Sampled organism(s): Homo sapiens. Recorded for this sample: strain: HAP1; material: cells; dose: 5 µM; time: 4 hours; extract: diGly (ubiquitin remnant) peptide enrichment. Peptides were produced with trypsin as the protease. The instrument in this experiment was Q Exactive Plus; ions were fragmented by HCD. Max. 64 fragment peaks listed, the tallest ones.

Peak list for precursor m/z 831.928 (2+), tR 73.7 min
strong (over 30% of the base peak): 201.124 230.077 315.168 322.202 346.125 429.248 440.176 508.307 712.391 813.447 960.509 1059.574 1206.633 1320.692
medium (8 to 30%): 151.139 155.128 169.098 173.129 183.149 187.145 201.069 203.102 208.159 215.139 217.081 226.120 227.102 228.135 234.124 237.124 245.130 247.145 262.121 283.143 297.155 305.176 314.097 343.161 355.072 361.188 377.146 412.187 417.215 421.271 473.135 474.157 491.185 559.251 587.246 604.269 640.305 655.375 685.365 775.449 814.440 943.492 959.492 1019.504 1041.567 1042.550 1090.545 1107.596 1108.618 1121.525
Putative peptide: GGDINFVFTGFSVNGK[Label:2H(4)]
Est. probability: 99%
Formula: C76H107[2H]4N19O23; Share of listed intensity explained: 58%; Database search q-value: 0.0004; Measured neutral mass: 1661.841 Da; Order not shown by the fragments: G1-D3
Identified fragments: 151.14 (y1); 208.16 (y2); 322.20 (y3); 421.27 (y4); 508.31 (y5); 655.38 (y6); 712.39 (y7); 813.45 (y8); 960.51 (y9); 1059.57 (y10); 1206.63 (y11); 1320.69 (y12); 230.08 (b3); 343.16 (b4); 604.27 (b6); 305.18 (y3-NH3); 943.49 (y9-NH3); 1041.57 (y10-H2O); 1042.55 (y10-NH3); 440.18 (b5-NH3); 587.25 (b6-NH3); 315.17 (a4); 228.14 (int(IN)); 234.12 (int(NF-CO)); 247.15 (int(FV)); 262.12 (int(NF)); 361.19 (int(NFV))